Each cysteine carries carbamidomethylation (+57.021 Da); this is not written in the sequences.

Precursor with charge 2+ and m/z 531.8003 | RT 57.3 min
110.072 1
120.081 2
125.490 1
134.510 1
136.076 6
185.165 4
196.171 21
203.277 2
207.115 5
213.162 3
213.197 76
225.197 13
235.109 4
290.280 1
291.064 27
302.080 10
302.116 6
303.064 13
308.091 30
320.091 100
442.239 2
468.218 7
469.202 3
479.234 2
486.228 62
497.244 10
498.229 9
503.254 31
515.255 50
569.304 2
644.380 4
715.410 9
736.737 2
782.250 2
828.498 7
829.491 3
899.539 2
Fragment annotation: [(715.410, "y6"), (828.498, "y7"), (235.109, "b2"), (644.380, "b6-H2O"), (207.115, "a2"), (120.081, "imm(F)")]
Proposed peptide: SFLVSKPER, probability 0.90
Theoretical neutral mass: 1061.5869 Da | Mass error: -0.8 ppm | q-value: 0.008 | Source protein: STE20-related kinase adapter protein alpha (STRADA, Q7RTN6) | Location: 2-10 | Taxon: Homo sapiens | Residues whose order the peaks leave open: S1-F2, V4-R9

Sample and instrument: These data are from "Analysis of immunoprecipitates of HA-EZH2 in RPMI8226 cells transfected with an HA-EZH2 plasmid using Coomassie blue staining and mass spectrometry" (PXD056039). Sample origin: Homo sapiens. Recorded for this sample: strain: RPMI8226; material: myeloma cell line immunoprecipitate; genotype: transfected with HA-EZH2 plasmid; treatment: anti-HA immunoprecipitation (bait HA-EZH2); extract: anti-HA immunoprecipitate, SDS-PAGE gel band, trypsin digest. The proteins were cleaved with trypsin. For these measurements the instrument was LTQ Orbitrap and fragmentation was done by HCD.